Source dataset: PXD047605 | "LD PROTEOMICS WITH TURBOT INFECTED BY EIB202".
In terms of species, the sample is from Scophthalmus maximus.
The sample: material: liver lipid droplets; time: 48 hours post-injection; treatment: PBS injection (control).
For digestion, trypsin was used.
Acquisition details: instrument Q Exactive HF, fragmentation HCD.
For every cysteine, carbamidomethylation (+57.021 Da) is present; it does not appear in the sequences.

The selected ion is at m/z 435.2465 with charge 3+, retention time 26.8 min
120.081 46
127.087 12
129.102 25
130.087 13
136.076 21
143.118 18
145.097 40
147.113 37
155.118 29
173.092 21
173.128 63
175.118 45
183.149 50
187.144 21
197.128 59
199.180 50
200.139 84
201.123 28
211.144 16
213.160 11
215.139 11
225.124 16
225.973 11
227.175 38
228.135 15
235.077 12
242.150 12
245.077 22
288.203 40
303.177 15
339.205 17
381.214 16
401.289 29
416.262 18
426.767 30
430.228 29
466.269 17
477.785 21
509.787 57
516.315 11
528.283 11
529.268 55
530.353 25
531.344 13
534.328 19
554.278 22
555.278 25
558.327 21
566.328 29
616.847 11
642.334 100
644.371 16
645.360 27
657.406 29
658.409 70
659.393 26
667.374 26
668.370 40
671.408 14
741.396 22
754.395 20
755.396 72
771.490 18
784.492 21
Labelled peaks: 147.11 = y1 +K; 430.23 = y4 +PGE; 558.33 = y5 +K; 671.41 = y6 +L; 784.49 = y7 +L; 466.27 = y8^2 +M(ox); 509.79 = y9^2 +S; 566.33 = y10^2 +L; 616.85 = y11^2 +T; 173.09 = b2 +AT; 129.10 = y1-18; 130.09 = y1-17; 477.79 = y9-64^2; 534.33 = y10-64^2; 145.10 = a2
Possible peptides:
  ATLSM(ox)LLKPGEK, secure, 99%
Elemental formula: C57H102N14O18S
Mass error: -3.1 ppm
Matched intensity: 20%
Bonds covered: 9 of 11
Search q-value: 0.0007
Precursor neutral mass: 1302.718 Da
Order taken from the database: P9-E11